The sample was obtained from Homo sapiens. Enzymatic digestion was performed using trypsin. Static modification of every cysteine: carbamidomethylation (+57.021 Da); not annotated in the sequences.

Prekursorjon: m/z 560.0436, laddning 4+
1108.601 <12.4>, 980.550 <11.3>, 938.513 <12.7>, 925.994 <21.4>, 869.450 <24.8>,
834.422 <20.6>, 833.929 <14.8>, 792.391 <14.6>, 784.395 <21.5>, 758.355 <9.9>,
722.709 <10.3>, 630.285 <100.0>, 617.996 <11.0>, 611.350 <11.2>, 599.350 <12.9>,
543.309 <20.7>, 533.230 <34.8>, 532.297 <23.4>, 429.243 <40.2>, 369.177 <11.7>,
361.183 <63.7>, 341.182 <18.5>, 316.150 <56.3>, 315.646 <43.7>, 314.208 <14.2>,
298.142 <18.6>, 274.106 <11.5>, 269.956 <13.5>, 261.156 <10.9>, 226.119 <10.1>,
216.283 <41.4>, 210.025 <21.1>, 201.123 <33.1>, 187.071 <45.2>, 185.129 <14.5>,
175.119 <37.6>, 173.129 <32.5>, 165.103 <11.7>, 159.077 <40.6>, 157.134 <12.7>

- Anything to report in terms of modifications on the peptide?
  No, nothing to report.

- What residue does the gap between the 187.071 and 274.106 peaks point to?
  For a gap of 87.035, the match is serine (S), with residue mass 87.032.

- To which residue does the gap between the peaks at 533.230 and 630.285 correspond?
  The residue matching the gap of 97.055 is proline (P), residue mass 97.053.

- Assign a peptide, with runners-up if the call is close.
  ADSLLAVVKREPAEQPGDGER
Confidence: confident

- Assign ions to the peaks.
  630.285 y6
361.183 y3
316.150 internal DSL
187.071 b2
315.646 y6++
159.077 a2
175.119 y1
533.230 y5
201.123 internal SL
173.129 internal SL-CO
869.450 y16++
784.395 y14++
925.994 y17++
298.142 internal EPA
833.929 y15++
185.129 internal LA
314.208 internal SLL
157.134 internal LA-CO
369.177 b4-H2O
274.106 b3
722.709 y20+++
226.119 internal QP

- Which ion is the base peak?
  Peak at m/z 630.285, assigned y6: the last 6 residues (PGDGER), charge 1+.